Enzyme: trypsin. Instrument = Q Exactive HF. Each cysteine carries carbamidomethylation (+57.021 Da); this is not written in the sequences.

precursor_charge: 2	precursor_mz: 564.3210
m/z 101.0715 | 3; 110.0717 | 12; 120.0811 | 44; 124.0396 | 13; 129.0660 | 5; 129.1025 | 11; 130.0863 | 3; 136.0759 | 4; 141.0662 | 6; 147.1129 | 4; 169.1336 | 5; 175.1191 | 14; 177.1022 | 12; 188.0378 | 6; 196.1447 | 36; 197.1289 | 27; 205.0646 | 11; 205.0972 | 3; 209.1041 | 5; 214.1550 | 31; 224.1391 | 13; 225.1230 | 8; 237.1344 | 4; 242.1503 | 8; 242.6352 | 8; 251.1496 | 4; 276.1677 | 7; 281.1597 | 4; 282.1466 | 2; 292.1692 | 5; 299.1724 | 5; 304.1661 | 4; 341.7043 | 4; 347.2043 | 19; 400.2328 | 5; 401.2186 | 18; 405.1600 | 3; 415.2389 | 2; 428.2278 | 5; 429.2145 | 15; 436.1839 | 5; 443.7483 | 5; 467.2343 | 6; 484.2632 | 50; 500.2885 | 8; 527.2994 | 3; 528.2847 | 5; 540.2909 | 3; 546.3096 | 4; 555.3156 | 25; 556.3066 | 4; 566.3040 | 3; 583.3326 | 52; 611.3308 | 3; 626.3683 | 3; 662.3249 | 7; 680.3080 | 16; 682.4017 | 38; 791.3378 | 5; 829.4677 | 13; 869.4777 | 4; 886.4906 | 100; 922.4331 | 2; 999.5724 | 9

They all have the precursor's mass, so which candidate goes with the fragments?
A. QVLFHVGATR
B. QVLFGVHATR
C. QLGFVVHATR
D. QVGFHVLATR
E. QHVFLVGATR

C, which is QLGFVVHATR.

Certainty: very high, 99%
Matched peaks:
175.1191,y1 +R
276.1677,y2 +T
347.2043,y3 +A
484.2632,y4 +H
583.3326,y5 +V
292.1692,y5++
682.4017,y6 +V
341.7043,y6++
829.4677,y7 +F
415.2389,y7++
886.4906,y8 +G
443.7483,y8++
999.5724,y9 +L
500.2885,y9++
242.1503,b2 +QL
299.1724,b3 +G
467.2343,y4-NH3
566.3040,y5-NH3
224.1391,b2-H2O
225.1230,b2-NH3
281.1597,b3-H2O
282.1466,b3-NH3
428.2278,b4-H2O
429.2145,b4-NH3
527.2994,b5-H2O
528.2847,b5-NH3
626.3683,b6-H2O
101.0715,a1
214.1550,a2
555.3156,precursor-H2O++
177.1022,internal GF-CO
205.0972,internal GF
209.1041,internal HA
237.1344,internal VH
304.1661,internal GFV
110.0717,H immonium
120.0811,F immonium